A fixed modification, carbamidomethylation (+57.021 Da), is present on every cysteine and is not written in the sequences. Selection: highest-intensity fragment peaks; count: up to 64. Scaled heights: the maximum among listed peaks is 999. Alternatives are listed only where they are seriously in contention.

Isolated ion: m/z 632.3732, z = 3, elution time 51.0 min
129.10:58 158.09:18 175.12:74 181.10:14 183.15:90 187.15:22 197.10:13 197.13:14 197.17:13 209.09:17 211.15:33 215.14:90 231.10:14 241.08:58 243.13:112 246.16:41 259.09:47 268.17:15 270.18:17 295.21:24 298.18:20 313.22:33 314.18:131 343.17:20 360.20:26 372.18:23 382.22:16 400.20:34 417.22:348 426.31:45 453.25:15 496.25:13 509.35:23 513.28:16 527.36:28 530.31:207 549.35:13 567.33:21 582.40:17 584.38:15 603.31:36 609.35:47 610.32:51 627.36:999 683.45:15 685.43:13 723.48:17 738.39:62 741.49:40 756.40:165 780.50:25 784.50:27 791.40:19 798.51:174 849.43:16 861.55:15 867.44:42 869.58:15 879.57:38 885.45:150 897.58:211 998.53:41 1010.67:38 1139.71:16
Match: KAILTTIGVLEEPLGNAR (confidence 99%)
Modifications: none; Calculated mass: 1894.0888 Da; Mass error: +4.7 ppm; Matched intensity: 88%; Protein: Serine/threonine-protein phosphatase 6 regulatory subunit 2 (PPP6R2, O75170); Precursor neutral mass: 1894.098 Da
Explained peaks: y1-NH3 at 158.09 | y1 at 175.12 | internal-PL-CO at 183.15 | internal-LT-CO at 187.15 | internal-LT-H2O at 197.13 | internal-PL at 211.15 | internal-LT at 215.14 | internal-EE-CO at 231.10 | internal-EE-H2O at 241.08 | internal-LE at 243.13 | y2 at 246.16 | internal-EE at 259.09 | internal-PLG at 268.17 | internal-IGV at 270.18 | b3-H2O at 295.21 | b3 at 313.22 | y6 2+ at 314.18 | y3-NH3 at 343.17 | y3 at 360.20 | internal-LEE at 372.18 | y4-NH3 at 400.20 | y4 at 417.22 | b4 at 426.31 | internal-PLGNA at 453.25 | b5-H2O at 509.35 | y5-NH3 at 513.28 | b5 at 527.36 | y5 at 530.31 | y6 at 627.36 | b7-H2O at 723.48 | y7-H2O at 738.39 | b7 at 741.49 | y7 at 756.40 | b8-H2O at 780.50 | b8 at 798.51 | y8-H2O at 867.44 | b9-H2O at 879.57 | y8 at 885.45 | b9 at 897.58 | y9 at 998.53 | b10 at 1010.67 | b11 at 1139.71

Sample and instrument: Taxonomy: Homo sapiens. Proteolytic enzyme: trypsin. Fragmentation type: HCD.